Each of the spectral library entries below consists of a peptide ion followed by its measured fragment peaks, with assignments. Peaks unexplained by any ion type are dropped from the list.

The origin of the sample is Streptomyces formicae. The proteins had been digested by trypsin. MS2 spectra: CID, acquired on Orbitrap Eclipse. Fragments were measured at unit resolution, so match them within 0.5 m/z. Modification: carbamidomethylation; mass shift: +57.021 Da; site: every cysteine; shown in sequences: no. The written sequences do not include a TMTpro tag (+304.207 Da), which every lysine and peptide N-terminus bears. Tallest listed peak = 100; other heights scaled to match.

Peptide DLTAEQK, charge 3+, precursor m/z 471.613
290.13  30 <y2++> | 344.18  24 <b4-H2O++> | 353.15  10 <b4++> |
354.70  21 <y3++> | 390.26  8 <y4++> | 417.72  64 <b5++> |
451.31  100 <y1> | 452.28  12 <y1 iso1> | 465.73  39 <precursor-H2O+++> |
481.71  5 <b6++> | 533.34  5 <b2> | 562.36  7 <y2-NH3> |
579.32  33 <y2> | 580.41  3 <y2 iso1> | 634.36  27 <b3> |
635.29  5 <b3 iso1> | 705.41  45 <b4> | 706.37  11 <b4 iso1> |
708.34  5 <y3> | 834.46  17 <b5> | 835.40  6 <b5 iso1>
Reliability: 99%

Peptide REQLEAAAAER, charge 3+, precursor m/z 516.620
175.04  20 <y1> | 446.19  8 <y4> | 480.81  24 <b5++> |
510.69  34 <precursor-H2O+++> | 551.84  16 <b7++> | 587.33  31 <b8++> |
622.81  30 <b9++> | 687.31  100 <b10++> | 690.47  9 <a3> |
701.33  8 <b3-NH3> | 717.44  15 <y7>
Reliability: 99%